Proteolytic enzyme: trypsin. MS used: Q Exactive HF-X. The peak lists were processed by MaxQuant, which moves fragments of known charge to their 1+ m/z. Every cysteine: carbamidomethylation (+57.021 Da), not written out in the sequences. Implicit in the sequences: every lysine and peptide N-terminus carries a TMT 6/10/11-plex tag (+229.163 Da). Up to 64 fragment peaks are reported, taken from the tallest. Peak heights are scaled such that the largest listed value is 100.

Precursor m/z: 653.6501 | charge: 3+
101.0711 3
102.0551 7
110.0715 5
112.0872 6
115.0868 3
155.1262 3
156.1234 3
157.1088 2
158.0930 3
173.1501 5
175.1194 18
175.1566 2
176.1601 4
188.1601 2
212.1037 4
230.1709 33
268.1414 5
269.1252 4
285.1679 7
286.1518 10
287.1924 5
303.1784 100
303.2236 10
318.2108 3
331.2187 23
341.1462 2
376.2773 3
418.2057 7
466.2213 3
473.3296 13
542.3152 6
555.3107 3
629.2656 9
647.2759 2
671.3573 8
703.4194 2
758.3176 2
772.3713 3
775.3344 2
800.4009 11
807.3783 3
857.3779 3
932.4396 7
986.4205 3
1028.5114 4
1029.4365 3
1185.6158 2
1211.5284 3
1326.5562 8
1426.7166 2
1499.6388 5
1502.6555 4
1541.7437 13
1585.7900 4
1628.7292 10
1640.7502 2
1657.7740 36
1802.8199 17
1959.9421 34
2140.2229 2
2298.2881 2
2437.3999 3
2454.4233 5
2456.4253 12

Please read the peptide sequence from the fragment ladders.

A neutral mass of 1957.928 Da follows from the precursor at m/z 653.6501 with charge 3+.

The y series goes from the C-terminus, and its starting value is water plus a proton (19.018):
y1 175.1194: +156.1016 = R
y2 303.1784: +128.0590 = Q
y3 418.2057: +115.0273 = D
y5 647.2759: +229.0702 = maybe D + N; order not shown
y6 775.3344: +128.0585 = Q
y? 1628.7292: +853.3948 = a stretch that the mass alone does not identify
Last y -> MH+ (whole peptide): 330.21 = T with the terminal +229.16

b series, N-terminal residue first, counted from a proton (1.007):
b1 331.2187: +330.2114 = T with the terminal +229.16
b3 542.3152: +211.0965 = maybe N + P; order not shown
b4 671.3573: +129.0421 = E
b5 800.4009: +129.0436 = E
b7 1028.5114: +228.1105 = maybe D + L/I, or E + V, or M + P; order not shown
b? 1426.7166: +398.2052 = a stretch that the mass alone does not identify
b? 1541.7437: +115.0271 = D
Mass difference, last b ion to MH+ minus H2O: 399.18 = a stretch that the mass alone does not identify

Across the two ladders, b 1028.5114 to the complement of y 775.3344: 156.10 = R
Across the two ladders, b 1426.7166 to the complement of y 647.2759: 114.05 = N

Together the steps give T[211.0965]EE[228.1105]RQNDDQR, with each open stretch written as its mass.

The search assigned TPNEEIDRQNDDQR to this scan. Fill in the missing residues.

Gap 211.0965 -> PN (211.096)
Gap 228.1105 -> ID (228.111)
Whole peptide: calculated 1957.929 Da, measured 1957.928.

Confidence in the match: 99%
Peak annotations: imm. Q 101.07, imm. E 102.06, imm. R-NH3 112.09, y1-H2O+ 157.11, y1-NH3+ 158.09, y1+ 175.12, PN internal 212.10, intact tag 230.17, y2-H2O+ 285.17, y2-NH3+ 286.15, y2+ 303.18, a1+ 303.22, b1+ 331.22, PNE internal 341.15, y3+ 418.21, y7++ 466.22, b3+ 542.32, y5-H2O+ 629.27, y5+ 647.28, b4+ 671.36, y6+ 775.33, b5+ 800.40, b7+ 1028.51, y8-NH3+ 1029.44, b10+ 1426.72, b11+ 1541.74, y13+ 1628.73